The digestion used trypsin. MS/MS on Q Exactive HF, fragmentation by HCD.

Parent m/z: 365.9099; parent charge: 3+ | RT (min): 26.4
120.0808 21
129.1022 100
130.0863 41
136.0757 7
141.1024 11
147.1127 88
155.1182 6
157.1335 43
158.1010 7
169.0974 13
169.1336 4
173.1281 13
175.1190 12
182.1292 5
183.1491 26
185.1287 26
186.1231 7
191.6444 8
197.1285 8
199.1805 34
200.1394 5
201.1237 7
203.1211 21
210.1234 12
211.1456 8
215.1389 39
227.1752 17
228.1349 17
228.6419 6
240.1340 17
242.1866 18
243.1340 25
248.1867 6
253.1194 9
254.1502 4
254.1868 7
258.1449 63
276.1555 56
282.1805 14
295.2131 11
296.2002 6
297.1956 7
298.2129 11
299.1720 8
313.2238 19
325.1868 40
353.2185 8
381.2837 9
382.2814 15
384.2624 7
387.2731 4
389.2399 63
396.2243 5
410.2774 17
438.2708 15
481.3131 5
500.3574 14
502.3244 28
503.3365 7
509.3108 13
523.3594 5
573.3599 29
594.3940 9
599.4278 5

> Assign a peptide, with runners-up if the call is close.
1. LKAPIAIIEK (secure)

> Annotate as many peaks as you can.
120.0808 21 n/a
129.1022 100 y1-H2O
130.0863 41 y1-NH3
136.0757 7 n/a
141.1024 11 n/a
147.1127 88 y1
155.1182 6 n/a
157.1335 43 n/a
158.1010 7 n/a
169.0974 13 n/a
169.1336 4 n/a
173.1281 13 n/a
175.1190 12 n/a
182.1292 5 n/a
183.1491 26 n/a
185.1287 26 n/a
186.1231 7 n/a
191.6444 8 n/a
197.1285 8 b4-NH3^2
199.1805 34 n/a
200.1394 5 n/a
201.1237 7 n/a
203.1211 21 n/a
210.1234 12 n/a
211.1456 8 n/a
215.1389 39 n/a
227.1752 17 n/a
228.1349 17 n/a
228.6419 6 n/a
240.1340 17 n/a
242.1866 18 b2
243.1340 25 n/a
248.1867 6 n/a
253.1194 9 n/a
254.1502 4 n/a
254.1868 7 n/a
258.1449 63 y2-H2O
276.1555 56 y2
282.1805 14 API internal
295.2131 11 b3-H2O
296.2002 6 b3-NH3
297.1956 7 n/a
298.2129 11 IAI internal
299.1720 8 n/a
313.2238 19 b3
325.1868 40 n/a
353.2185 8 APIA internal
381.2837 9 n/a
382.2814 15 a4
384.2624 7 n/a
387.2731 4 n/a
389.2399 63 y3
396.2243 5 n/a
410.2774 17 b4
438.2708 15 n/a
481.3131 5 n/a
500.3574 14 n/a
502.3244 28 y4
503.3365 7 n/a
509.3108 13 n/a
523.3594 5 b5
573.3599 29 y5
594.3940 9 b6
599.4278 5 n/a